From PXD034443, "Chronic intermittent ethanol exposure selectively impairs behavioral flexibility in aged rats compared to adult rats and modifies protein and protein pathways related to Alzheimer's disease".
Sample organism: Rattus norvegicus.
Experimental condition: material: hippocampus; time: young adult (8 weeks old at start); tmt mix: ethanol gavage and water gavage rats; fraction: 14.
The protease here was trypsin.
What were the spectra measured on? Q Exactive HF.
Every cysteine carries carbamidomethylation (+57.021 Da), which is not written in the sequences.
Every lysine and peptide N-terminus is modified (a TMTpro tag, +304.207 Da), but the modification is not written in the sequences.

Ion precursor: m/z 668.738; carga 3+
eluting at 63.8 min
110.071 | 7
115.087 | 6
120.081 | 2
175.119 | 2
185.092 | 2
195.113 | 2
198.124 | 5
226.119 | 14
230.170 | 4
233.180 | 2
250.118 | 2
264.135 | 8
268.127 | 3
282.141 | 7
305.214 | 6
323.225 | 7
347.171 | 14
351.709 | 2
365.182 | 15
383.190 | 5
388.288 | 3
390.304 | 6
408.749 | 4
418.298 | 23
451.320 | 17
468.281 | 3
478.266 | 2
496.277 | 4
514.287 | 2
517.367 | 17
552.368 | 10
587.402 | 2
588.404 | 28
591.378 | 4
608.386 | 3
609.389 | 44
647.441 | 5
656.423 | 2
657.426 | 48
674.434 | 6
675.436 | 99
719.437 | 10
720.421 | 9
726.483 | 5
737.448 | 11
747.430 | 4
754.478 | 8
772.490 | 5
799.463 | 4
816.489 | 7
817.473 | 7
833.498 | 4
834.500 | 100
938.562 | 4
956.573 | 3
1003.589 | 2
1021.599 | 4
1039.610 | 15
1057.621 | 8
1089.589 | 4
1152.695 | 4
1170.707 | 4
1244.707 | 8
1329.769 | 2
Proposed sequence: IVASPPSTLPQGTK
Probability: 0.99
Matched intensity: 80% | Bond coverage: 12 of 13 | Species: Rattus norvegicus | Measured neutral mass: 2003.192 Da
Fragment ions:
110.071 | 7 (n/a)
115.087 | 6 (n/a)
120.081 | 2 (n/a)
175.119 | 2 (n/a)
185.092 | 2 (internal SP)
195.113 | 2 (internal PP)
198.124 | 5 (internal PQ-CO)
226.119 | 14 (internal PQ)
230.170 | 4 (n/a)
233.180 | 2 (n/a)
250.118 | 2 (n/a)
264.135 | 8 (n/a)
268.127 | 3 (n/a)
282.141 | 7 (n/a)
305.214 | 6 (tag ion)
323.225 | 7 (n/a)
347.171 | 14 (n/a)
351.709 | 2 (n/a)
365.182 | 15 (n/a)
383.190 | 5 (internal PPST)
388.288 | 3 (n/a)
390.304 | 6 (a1)
408.749 | 4 (y5-H2O²⁺)
418.298 | 23 (b1)
451.320 | 17 (y1)
468.281 | 3 (n/a)
478.266 | 2 (n/a)
496.277 | 4 (internal PPSTL)
514.287 | 2 (n/a)
517.367 | 17 (b2)
552.368 | 10 (y2)
587.402 | 2 (n/a)
588.404 | 28 (b3)
591.378 | 4 (y3-H2O)
608.386 | 3 (n/a)
609.389 | 44 (y3)
647.441 | 5 (a4)
656.423 | 2 (n/a)
657.426 | 48 (b4-H2O)
674.434 | 6 (n/a)
675.436 | 99 (b4)
719.437 | 10 (y4-H2O)
720.421 | 9 (y4-NH3)
726.483 | 5 (n/a)
737.448 | 11 (y4)
747.430 | 4 (n/a)
754.478 | 8 (b5-H2O)
772.490 | 5 (b5)
799.463 | 4 (n/a)
816.489 | 7 (y5-H2O)
817.473 | 7 (y5-NH3)
833.498 | 4 (n/a)
834.500 | 100 (y5)
938.562 | 4 (b7-H2O)
956.573 | 3 (b7)
1003.589 | 2 (n/a)
1021.599 | 4 (n/a)
1039.610 | 15 (b8-H2O)
1057.621 | 8 (b8)
1089.589 | 4 (n/a)
1152.695 | 4 (b9-H2O)
1170.707 | 4 (b9)
1244.707 | 8 (n/a)
1329.769 | 2 (y10)